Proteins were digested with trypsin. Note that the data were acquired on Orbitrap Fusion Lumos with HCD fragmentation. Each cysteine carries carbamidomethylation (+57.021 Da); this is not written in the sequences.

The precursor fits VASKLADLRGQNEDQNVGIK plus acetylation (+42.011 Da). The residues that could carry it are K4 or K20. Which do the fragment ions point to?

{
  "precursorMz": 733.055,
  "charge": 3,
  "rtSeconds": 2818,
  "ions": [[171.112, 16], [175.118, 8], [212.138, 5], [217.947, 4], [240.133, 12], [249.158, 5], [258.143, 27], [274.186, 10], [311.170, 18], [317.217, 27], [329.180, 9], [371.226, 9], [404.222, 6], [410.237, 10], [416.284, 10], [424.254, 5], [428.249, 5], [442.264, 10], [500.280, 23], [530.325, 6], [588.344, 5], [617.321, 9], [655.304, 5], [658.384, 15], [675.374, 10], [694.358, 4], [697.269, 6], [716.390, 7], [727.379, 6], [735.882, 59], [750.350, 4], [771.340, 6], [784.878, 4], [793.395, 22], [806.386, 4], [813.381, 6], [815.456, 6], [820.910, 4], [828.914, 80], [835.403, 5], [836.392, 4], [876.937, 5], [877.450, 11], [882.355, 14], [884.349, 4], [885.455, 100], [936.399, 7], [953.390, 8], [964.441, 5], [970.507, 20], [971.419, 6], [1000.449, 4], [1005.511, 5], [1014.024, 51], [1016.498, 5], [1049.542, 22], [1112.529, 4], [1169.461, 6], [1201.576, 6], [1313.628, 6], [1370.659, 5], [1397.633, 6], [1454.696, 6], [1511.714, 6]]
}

VASK(ac)LADLRGQNEDQNVGIK, with K4 as the site. Localization to K4 is in line with y13^2 at 735.882, y15^2 at 828.914 and y16^2 at 885.455; localization to K20 is not.

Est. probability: 0.90
Fragment assignments: b2 171.112, b3-H2O 240.133, b3 258.143, internal ASK(ac)-H2O 311.170, y3 317.217, internal ASK(ac) 329.180, internal SK(ac)L 371.226, b4-H2O 410.237, y4 416.284, b4 428.249, internal ASK(ac)L 442.264, y5 530.325, y6 658.384, precursor-NH3^3 727.379, y13^2 735.882, y14-NH3^2 784.878, y14^2 793.395, y15^2 828.914, y16-NH3^2 876.937, y16^2 885.455, y17^2 970.507, y18-NH3^2 1005.511, y18^2 1014.024, y9 1016.498, y19^2 1049.542, y11 1201.576